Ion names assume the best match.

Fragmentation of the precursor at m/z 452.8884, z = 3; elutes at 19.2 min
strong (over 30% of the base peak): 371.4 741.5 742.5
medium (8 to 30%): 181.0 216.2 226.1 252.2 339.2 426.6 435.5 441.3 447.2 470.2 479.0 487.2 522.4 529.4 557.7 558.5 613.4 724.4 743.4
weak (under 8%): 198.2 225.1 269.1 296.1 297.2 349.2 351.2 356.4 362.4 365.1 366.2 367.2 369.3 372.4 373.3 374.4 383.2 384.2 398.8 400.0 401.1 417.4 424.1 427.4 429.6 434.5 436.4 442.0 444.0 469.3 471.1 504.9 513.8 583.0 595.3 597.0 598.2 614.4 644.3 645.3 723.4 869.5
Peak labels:
* 225.1 = b2-H2O
* 226.1 = b2-NH3
* 296.1 = b3-H2O
* 371.4 = y6++
* 383.2 = b4-H2O
* 435.5 = y7++
* 447.2 = parent-H2O+++
* 479.0 = y8++
* 522.4 = y9++
* 529.4 = y4
* 557.7 = y10++
* 644.3 = y5
* 724.4 = y6-NH3
* 741.5 = y6
* 742.5 = y6 13C
* 869.5 = y7
Ranking:
1. QNASSQPDRPEK (very high, 99%)
Modifications: none | Precursor mass error: +0.3 ppm | Explained intensity: 50% | Precursor neutral mass: 1355.643 Da | Order not shown by the fragments: Q1-N2, R9-K12

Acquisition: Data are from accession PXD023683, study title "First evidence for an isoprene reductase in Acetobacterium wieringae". Peptides were produced with trypsin as the protease. Acquisition details: instrument Orbitrap Fusion Lumos, fragmentation HCD. Low-resolution MS/MS; allow 0.5 m/z on fragment masses.